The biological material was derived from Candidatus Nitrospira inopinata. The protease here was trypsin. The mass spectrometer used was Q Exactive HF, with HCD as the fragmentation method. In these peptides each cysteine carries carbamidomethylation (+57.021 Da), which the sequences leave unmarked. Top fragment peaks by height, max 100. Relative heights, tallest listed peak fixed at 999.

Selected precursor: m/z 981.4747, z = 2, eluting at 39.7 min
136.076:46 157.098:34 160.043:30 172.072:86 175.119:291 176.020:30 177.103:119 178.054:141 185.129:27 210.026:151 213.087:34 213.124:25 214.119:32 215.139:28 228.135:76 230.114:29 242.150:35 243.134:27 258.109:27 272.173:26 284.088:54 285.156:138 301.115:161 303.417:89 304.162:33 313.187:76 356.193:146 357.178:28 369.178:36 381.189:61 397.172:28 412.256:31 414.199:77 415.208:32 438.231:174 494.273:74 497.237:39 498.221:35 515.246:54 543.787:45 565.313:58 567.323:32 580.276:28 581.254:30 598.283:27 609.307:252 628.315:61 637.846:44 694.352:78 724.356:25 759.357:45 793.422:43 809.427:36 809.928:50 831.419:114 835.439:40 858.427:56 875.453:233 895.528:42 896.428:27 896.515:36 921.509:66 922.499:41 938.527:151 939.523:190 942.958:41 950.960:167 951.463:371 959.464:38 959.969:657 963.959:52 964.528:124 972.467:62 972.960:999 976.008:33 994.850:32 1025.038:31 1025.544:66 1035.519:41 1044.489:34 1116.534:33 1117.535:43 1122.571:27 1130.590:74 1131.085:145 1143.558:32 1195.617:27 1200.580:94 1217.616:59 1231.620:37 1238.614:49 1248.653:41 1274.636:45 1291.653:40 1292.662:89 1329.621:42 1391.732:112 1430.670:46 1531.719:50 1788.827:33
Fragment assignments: y1 (175.119), y2 (304.162), y7 (875.453), y11 (1217.616), y11++ (609.307), y13++ (724.356), y15++ (831.419), b1 (172.072), b2 (301.115), b3 (414.199), b4 (515.246), b9 (972.467), y5-NH3 (628.315), y6-NH3 (759.357), y7-NH3 (858.427), y10-NH3 (1143.558), y11-NH3 (1200.580), y12-NH3 (1329.621), y13-NH3 (1430.670), y14-NH3 (1531.719), b2-NH3 (284.088), b3-NH3 (397.172), b4-H2O (497.237), b4-NH3 (498.221), b5-H2O (598.283), prec-NH3++ (972.960), int. GGL (228.135), int. EGGL (357.178)
Candidate sequences:
1. (carb)-QELTTEGGLDVMGQRER	0.90
Formula: C78H132N26O31S
Theoretical neutral mass: 1960.9273 Da
Mass error: +3.9 ppm
Order taken from the database: T5-E6, G7-L9, V11-R15